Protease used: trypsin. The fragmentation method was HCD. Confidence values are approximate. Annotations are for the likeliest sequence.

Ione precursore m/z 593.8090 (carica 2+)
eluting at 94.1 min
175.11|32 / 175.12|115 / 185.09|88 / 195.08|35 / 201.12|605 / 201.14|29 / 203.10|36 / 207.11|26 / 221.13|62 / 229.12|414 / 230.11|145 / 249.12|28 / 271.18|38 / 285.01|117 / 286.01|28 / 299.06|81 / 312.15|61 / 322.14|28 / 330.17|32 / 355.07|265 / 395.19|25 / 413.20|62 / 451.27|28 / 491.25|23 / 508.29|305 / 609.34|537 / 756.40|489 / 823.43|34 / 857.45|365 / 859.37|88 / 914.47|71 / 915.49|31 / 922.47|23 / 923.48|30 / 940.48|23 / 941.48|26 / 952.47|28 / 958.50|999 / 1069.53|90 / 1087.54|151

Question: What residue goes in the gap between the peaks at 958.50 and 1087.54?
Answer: The step is 129.04; glutamate (E) has residue mass 129.04 and matches it.

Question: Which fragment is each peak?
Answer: {"175.12": "y(1) +R", "451.27": "y(3) +YL", "508.29": "y(4) +G", "609.34": "y(5) +T", "756.40": "y(6) +F", "857.45": "y(7) +T", "958.50": "y(8) +T", "1087.54": "y(9) +E", "229.12": "b(2) +VE", "330.17": "b(3) +T", "271.18": "y(2)-NH3", "940.48": "y(8)-H2O", "941.48": "y(8)-NH3", "1069.53": "y(9)-H2O", "312.15": "b(3)-H2O", "413.20": "b(4)-H2O", "201.12": "a(2)", "175.11": "internal-TT-CO", "185.09": "internal-TT-H2O", "203.10": "internal-TT", "221.13": "internal-TF-CO", "249.12": "internal-TF", "322.14": "internal-TGY"}

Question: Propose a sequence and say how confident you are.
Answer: {"VETTFTGYLR": "99%"}

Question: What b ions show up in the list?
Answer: b2 and b3.

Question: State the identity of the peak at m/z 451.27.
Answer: m/z 451.27 corresponds to y(3), i.e. the last 3 residues (YLR), charge 1+.

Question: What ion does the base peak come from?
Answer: m/z 958.50 is due to y(8), that is, the last 8 residues (TTFTGYLR), charge 1+.